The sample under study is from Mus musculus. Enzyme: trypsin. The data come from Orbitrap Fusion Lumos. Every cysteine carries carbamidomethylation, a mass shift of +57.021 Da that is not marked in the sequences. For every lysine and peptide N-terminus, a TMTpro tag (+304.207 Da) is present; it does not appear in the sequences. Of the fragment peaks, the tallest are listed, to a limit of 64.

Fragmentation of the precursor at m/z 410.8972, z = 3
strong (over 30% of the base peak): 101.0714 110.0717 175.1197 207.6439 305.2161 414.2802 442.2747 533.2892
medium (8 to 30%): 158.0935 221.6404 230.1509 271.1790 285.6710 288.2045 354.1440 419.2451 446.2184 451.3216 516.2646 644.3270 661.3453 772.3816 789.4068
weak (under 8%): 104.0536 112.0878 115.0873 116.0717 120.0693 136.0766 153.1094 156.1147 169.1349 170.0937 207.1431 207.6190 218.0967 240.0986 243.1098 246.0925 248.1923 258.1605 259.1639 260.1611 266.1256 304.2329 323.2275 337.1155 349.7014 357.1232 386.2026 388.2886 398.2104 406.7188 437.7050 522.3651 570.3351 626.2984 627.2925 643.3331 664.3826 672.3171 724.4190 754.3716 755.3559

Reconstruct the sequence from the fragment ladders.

Neutral precursor mass: 1229.670 Da, from m/z 410.8972 at charge 3+.

y series, read from the C-terminus, starting from water plus a proton (19.018):
y1 175.1197: +156.1019 = R
y2 288.2045: +113.0848 = L/I
y3 419.2451: +131.0406 = M
y4 533.2892: +114.0441 = N
y5 661.3453: +128.0561 = Q
y6 789.4068: +128.0615 = Q
Remainder from the last y ion to MH+: 441.27 = H with the terminal +304.21

b ladder, starting at 1.007 for a proton, read from the N-terminus:
b1 442.2747: +441.2674 = H with the terminal +304.21
b2 570.3351: +128.0604 = Q

The match is the peptide HQQNMLR. Its calculated mass is 1229.662 Da. The ladders do not distinguish L from I.

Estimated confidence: firm, 99%
Fragment matches: 175.1197 (y1), 288.2045 (y2), 419.2451 (y3), 533.2892 (y4), 661.3453 (y5), 789.4068 (y6), 442.2747 (b1), 221.6404 (b1++), 570.3351 (b2), 285.6710 (b2++), 349.7014 (b3++), 406.7188 (b4++), 158.0935 (y1-NH3), 271.1790 (y2-NH3), 516.2646 (y4-NH3), 644.3270 (y5-NH3), 772.3816 (y6-NH3), 398.2104 (b4-NH3++), 414.2802 (a1), 218.0967 (int(NM-CO)), 243.1098 (int(QN)), 246.0925 (int(NM)), 101.0714 (immonium Q), 104.0536 (immonium M), 110.0717 (immonium H), 112.0878 (immonium R-NH3), 305.2161 (cleaved tag)